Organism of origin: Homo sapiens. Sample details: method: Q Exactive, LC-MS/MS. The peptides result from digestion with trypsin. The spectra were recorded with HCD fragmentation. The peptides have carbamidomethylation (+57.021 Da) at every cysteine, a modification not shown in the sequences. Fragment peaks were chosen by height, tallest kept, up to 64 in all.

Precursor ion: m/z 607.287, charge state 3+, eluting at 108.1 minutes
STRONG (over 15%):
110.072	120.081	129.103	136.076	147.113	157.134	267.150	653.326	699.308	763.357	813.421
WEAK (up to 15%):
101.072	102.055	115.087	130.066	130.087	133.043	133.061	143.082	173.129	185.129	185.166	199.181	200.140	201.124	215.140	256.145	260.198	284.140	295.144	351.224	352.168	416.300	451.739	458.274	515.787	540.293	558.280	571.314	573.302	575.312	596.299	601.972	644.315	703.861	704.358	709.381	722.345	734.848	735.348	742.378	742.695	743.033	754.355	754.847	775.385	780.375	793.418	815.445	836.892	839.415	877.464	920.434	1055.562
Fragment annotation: 147.11 is y1+; 416.30 is y3+; 351.22 is y5++; 458.27 is y7++; 515.79 is y8++; 573.30 is y9++; 653.33 is y10++; 734.85 is y11++; 763.36 is y12++; 836.89 is y13++; 295.14 is b2+; 352.17 is b3+; 129.10 is y1-H2O+; 130.09 is y1-NH3+; 200.14 is y3-NH3++; 644.32 is y10-H2O++; 754.36 is y12-H2O++; 754.85 is y12-NH3++; 267.15 is a2+; 102.06 is Imm-E; 120.08 is Imm-F; 133.04 is Imm-C(cam); 136.08 is Imm-Y; 735.35 is y11++ M+1
Rank 1: FFGYCN[Deamidated]DVDRELRK
Certainty: very high, 99%
Modified residues: deamidation on N6; Chemical formula: C80H118N22O25S; Calculated monoisotopic mass: 1818.8359 Da; Backbone bonds with an ion: 10 of 13; Protein match: COX assembly mitochondrial protein 2 homolog (CMC2, Q9NRP2); Location: 33-46; Neutral mass: 1818.839 Da